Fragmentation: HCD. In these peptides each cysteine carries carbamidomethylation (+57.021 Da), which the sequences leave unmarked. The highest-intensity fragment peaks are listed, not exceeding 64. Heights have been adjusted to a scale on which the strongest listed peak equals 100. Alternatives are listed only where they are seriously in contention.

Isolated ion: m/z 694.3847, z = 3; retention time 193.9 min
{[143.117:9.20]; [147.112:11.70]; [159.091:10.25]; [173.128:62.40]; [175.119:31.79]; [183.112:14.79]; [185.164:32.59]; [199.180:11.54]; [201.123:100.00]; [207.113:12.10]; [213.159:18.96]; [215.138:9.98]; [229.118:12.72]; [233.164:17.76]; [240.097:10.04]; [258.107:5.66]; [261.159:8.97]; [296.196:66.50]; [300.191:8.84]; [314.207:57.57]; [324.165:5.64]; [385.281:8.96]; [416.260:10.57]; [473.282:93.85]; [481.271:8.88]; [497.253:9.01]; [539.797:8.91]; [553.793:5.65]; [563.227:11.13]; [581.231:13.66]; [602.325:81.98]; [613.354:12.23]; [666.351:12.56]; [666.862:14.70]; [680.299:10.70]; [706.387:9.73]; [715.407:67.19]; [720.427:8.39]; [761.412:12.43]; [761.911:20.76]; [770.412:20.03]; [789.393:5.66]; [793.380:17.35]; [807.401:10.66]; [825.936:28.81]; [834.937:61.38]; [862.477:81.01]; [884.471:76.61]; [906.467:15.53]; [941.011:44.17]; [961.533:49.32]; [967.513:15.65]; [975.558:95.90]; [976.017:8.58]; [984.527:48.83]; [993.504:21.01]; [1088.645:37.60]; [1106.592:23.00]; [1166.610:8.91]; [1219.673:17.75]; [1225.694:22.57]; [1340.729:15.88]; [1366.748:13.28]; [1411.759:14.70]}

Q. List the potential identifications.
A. LSLVEQADHILFLEGGAIR
Estimated probability: 99%
Also possible: none close

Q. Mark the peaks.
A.
175.119  y1 +R
416.260  y4 +GAI
473.282  y5 +G
602.325  y6 +E
715.407  y7 +L
862.477  y8 +F
975.558  y9 +L
1088.645  y10 +I
1225.694  y11 +H
613.354  y11^2+
1340.729  y12 +D
1411.759  y13 +A
706.387  y13^2+
770.412  y14^2+ +Q
834.937  y15^2+ +E
884.471  y16^2+ +V
941.011  y17^2+ +L
984.527  y18^2+ +S
201.123  b2 +LS
314.207  b3 +L
993.504  b9
497.253  b9^2+
1106.592  b10 +I
553.793  b10^2+
1219.673  b11 +L
761.412  y14-18^2+
825.936  y15-18^2+
976.017  y18-17^2+
183.112  b2-18
296.196  b3-18
173.128  a2
185.164  internal LV-28
213.159  internal LV
229.118  internal VE
233.164  internal LF-28
240.097  internal EQ-18
258.107  internal EQ
261.159  internal LF
300.191  internal SLV
761.911  y14-18^2+ iso1

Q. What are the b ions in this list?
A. b2, b3, b9, b10 and b11.

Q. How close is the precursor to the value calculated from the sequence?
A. The theoretical value, m/z 694.3845, yields a relative error of +0.3 ppm.

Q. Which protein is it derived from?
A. Antigen peptide transporter 1 (TAP1, Q03518), residues 703 to 721.